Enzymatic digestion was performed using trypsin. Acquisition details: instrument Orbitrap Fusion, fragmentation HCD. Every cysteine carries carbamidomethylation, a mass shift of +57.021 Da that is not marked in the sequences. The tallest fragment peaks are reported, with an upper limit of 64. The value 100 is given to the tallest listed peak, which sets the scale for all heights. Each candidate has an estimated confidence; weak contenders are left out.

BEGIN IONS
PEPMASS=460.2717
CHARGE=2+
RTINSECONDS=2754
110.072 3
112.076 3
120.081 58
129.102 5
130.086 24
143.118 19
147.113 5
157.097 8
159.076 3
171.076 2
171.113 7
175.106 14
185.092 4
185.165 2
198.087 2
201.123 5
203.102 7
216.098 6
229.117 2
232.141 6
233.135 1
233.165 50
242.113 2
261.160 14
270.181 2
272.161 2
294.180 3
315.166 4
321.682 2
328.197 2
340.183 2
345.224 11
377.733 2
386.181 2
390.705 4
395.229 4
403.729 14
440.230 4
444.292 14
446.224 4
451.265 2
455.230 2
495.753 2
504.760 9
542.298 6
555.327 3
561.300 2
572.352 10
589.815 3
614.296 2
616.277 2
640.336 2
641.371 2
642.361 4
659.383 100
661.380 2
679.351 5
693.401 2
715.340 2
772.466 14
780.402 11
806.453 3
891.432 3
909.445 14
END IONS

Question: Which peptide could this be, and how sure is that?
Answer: FLSQVLGR 99%

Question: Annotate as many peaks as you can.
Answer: y2 (232.14) | y3 (345.22) | y4 (444.29) | y5 (572.35) | y6 (659.38) | y7 (772.47) | b2 (261.16) | y3-NH3 (328.20) | y5-NH3 (555.33) | y6-H2O (641.37) | y6-NH3 (642.36) | y6-NH3^2+ (321.68) | y7-H2O^2+ (377.73) | a2 (233.17) | precursor-H2O^2+ (451.27) | int. LG-CO (143.12) | int. LG (171.11) | int. SQ-H2O (198.09) | int. LS (201.12) | int. SQ (216.10) | int. VLG (270.18) | int. SQV (315.17) | F immonium (120.08)
Probably mixed in: TTGIVETHFTFK, charge 3, m/z 460.91; its peaks: y1 (147.11) | b2 (203.10) | y2 (294.18) | y3 (395.23) | y4 (542.30) | y5 (679.35) | y6 (780.40) | y7 (909.45)